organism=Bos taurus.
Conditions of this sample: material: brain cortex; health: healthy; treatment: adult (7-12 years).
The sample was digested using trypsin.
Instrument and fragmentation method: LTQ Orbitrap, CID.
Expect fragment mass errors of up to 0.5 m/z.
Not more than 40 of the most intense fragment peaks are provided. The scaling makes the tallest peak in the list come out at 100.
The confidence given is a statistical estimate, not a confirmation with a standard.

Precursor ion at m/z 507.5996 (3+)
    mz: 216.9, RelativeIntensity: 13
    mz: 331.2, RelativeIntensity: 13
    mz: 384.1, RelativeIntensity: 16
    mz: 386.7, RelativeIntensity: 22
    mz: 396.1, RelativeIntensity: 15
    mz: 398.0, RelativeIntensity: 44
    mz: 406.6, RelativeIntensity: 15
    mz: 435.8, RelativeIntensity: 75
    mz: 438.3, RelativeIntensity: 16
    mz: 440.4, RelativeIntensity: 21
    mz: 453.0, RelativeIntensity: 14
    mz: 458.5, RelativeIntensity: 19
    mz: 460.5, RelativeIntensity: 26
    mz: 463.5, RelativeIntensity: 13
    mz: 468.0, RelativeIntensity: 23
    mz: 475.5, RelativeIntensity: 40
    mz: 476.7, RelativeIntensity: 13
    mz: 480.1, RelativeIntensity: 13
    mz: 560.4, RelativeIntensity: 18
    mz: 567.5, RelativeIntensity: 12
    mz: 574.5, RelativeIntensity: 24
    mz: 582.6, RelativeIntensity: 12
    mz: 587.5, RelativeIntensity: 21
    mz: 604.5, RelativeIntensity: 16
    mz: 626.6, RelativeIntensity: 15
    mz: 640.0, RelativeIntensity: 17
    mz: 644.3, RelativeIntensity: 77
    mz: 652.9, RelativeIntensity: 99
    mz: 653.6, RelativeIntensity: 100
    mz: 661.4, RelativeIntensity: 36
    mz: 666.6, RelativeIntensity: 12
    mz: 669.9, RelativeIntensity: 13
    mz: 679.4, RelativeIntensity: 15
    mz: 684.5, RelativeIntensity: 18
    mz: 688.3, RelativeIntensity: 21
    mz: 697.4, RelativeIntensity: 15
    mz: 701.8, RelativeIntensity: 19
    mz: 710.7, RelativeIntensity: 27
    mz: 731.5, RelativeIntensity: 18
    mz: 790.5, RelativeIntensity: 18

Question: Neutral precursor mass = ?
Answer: Result 1519.777 Da; calc: (m/z − 1.00728) × 3.

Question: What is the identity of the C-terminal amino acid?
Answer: Lysine [K].

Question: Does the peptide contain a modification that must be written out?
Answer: Modifications to report: none.

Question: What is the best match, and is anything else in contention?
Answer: TDGKISEESDAKLK
Posterior probability: 99%

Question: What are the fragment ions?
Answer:
- 574.5: y5
- 661.4: y6
- 790.5: y7
- 396.1: y7++
- 460.5: y8++
- 560.4: y10++
- 652.9: y12++
- 435.8: y12+++
- 710.7: y13++
- 731.5: b7
- 567.5: b11++
- 688.3: b13++

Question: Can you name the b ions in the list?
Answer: b7, b11 and b13.